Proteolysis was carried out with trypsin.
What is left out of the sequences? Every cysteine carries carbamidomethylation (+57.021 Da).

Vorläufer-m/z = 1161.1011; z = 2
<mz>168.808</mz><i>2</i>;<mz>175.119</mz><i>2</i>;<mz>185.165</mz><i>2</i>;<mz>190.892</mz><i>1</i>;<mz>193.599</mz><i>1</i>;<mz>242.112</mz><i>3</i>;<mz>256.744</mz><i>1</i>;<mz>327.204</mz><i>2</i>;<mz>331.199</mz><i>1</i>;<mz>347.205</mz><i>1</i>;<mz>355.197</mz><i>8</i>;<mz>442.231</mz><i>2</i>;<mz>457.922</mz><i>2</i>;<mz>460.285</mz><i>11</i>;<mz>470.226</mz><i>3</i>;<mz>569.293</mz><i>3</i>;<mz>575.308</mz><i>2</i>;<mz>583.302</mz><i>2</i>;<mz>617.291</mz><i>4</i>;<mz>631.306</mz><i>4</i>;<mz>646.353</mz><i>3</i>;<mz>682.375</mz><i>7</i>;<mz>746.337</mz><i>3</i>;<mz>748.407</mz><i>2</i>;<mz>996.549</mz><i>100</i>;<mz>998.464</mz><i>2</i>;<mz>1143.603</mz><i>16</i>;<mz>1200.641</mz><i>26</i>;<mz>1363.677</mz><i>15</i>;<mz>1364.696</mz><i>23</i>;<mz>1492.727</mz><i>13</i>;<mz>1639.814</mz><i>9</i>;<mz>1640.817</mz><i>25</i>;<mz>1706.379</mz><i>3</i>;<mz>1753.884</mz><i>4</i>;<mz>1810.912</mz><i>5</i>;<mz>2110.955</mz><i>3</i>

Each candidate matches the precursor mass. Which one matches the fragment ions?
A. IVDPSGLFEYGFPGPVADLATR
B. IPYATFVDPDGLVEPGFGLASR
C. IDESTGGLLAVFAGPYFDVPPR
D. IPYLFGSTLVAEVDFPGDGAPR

Candidate A. The counts of b and y ions that match are 12 for A, 1 for B, 2 for C and 1 for D.

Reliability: 90%
Fragment assignments:
m/z 175.119: y1
m/z 185.165: a2
m/z 242.112: int(PSG)
m/z 347.205: y3
m/z 355.197: int(PSGL)
m/z 460.285: y4
m/z 569.293: b6
m/z 575.308: y5
m/z 631.306: int(PSGLFE)
m/z 646.353: y6
m/z 682.375: b7
m/z 996.549: y10
m/z 1143.603: y11
m/z 1200.641: y12
m/z 1492.727: y14
m/z 1639.814: y15